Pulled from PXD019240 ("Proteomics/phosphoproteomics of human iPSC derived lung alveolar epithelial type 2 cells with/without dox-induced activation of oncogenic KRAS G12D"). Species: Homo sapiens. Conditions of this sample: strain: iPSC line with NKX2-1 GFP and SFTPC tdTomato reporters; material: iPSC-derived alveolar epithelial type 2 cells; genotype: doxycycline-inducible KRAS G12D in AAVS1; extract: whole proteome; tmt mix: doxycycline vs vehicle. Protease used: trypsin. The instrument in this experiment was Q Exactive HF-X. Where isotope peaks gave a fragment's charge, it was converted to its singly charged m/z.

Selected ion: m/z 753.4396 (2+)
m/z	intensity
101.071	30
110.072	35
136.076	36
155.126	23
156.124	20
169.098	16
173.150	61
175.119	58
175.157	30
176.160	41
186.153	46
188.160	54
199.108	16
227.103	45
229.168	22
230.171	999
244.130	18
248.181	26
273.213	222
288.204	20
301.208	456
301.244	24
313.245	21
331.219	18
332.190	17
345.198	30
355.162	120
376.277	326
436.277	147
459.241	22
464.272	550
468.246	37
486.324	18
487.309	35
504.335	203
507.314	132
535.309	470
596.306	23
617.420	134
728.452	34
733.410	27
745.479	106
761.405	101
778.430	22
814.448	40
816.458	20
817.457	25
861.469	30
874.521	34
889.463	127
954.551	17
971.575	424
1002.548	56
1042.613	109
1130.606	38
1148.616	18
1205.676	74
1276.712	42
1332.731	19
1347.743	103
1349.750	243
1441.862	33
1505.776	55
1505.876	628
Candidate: (tmt)-AYAPEQLQK(tmt) (99%)
Mods: a TMT 6/10/11-plex tag on the N-terminus and a TMT 6/10/11-plex tag on K9
Calculated monoisotopic mass: 1504.8655 Da
Error: -0.6 ppm
Bond coverage: 8 of 8
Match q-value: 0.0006
Protein: DNA polymerase alpha catalytic subunit (POLA1, P09884)
Observed mass: 1504.865 Da
Residues whose order the peaks leave open: none
What each peak is:
101.071	30	Q immonium
110.072	35	?
136.076	36	Y immonium
155.126	23	?
156.124	20	?
169.098	16	internal-AP
173.150	61	?
175.119	58	?
175.157	30	?
176.160	41	?
186.153	46	?
188.160	54	?
199.108	16	internal-PE-CO
227.103	45	internal-PE
229.168	22	?
230.171	999	tag ion
244.130	18	?
248.181	26	?
273.213	222	a1
288.204	20	?
301.208	456	b1
301.244	24	?
313.245	21	?
331.219	18	?
332.190	17	?
345.198	30	?
355.162	120	internal-PEQ
376.277	326	y1
436.277	147	a2
459.241	22	?
464.272	550	b2
468.246	37	internal-PEQL
486.324	18	y2-H2O
487.309	35	y2-NH3
504.335	203	y2
507.314	132	a3
535.309	470	b3
596.306	23	internal-PEQLQ
617.420	134	y3
728.452	34	y4-NH3
733.410	27	a5
745.479	106	y4
761.405	101	b5
778.430	22	?
814.448	40	?
816.458	20	?
817.457	25	?
861.469	30	a6
874.521	34	y5
889.463	127	b6
954.551	17	y6-NH3
971.575	424	y6
1002.548	56	b7
1042.613	109	y7
1130.606	38	b8
1148.616	18	?
1205.676	74	y8
1276.712	42	?
1332.731	19	?
1347.743	103	?
1349.750	243	?
1441.862	33	?
1505.776	55	?
1505.876	628	precursor